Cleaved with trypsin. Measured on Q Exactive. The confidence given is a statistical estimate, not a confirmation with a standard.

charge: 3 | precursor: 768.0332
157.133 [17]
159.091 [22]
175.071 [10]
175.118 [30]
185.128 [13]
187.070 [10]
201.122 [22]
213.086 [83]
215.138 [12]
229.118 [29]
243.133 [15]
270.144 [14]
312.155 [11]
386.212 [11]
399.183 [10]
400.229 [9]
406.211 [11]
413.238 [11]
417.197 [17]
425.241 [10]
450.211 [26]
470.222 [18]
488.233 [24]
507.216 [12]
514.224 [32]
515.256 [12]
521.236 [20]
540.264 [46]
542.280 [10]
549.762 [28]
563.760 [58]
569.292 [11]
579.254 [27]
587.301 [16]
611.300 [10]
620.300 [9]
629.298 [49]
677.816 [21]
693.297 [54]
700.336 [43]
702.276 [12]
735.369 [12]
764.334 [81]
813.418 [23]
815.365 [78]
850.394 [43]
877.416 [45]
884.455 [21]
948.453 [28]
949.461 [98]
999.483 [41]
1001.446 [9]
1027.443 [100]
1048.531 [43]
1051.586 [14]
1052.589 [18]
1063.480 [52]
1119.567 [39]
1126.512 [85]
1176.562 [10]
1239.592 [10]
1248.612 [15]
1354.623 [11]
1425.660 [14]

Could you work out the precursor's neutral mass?
2301.078 Da [(m/z − 1.00728) × 3].

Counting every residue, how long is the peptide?
The peptide is 19 residues long.

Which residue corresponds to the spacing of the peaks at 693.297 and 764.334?
Delta = 71.037; match: alanine (A) (residue mass 71.037).

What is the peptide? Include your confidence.
1) WDRDELPDVIDALANEM[Oxidation]QR | 0.99

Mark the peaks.
y1 at 175.118 | y3 at 450.211 | y4 at 579.254 | y5 at 693.297 | y6 at 764.334 | y7 at 877.416 | y8 at 948.453 | y9 at 1063.480 | y10 at 1176.562 | b5 at 702.276 | b6 at 815.365 | b8 at 1027.443 | b8(2+) at 514.224 | b9 at 1126.512 | b9(2+) at 563.760 | b10 at 1239.592 | b10(2+) at 620.300 | b11 at 1354.623 | b11(2+) at 677.816 | b12 at 1425.660 | y3-64 at 386.212 | y4-64 at 515.256 | y5-64 at 629.298 | y6-64 at 700.336 | y7-64 at 813.418 | y8-64 at 884.455 | y9-64 at 999.483 | b6-18(2+) at 399.183 | b10-18(2+) at 611.300 | int AL-28 at 157.133 | int AL at 185.128 | int DA at 187.070 | int ID-28 at 201.122 | int PD at 213.086 | int EL-28 at 215.138 | int ID at 229.118 | int EL at 243.133 | int PDV at 312.155 | int IDAL at 413.238 | int LPDV at 425.241 | int PDVID at 540.264 | immonium W at 159.091
Probable co-eluting peptide: SSLEAVVDTLDQMK/2 at m/z 768.39, with b2 at 175.071 | y3 at 406.211 | b4 at 417.197 | b5 at 488.233 | y4 at 521.236 | b6 at 587.301 | y6 at 735.369 | y7 at 850.394 | y8 at 949.461 | y9 at 1048.531 | y10 at 1119.567 | y11 at 1248.612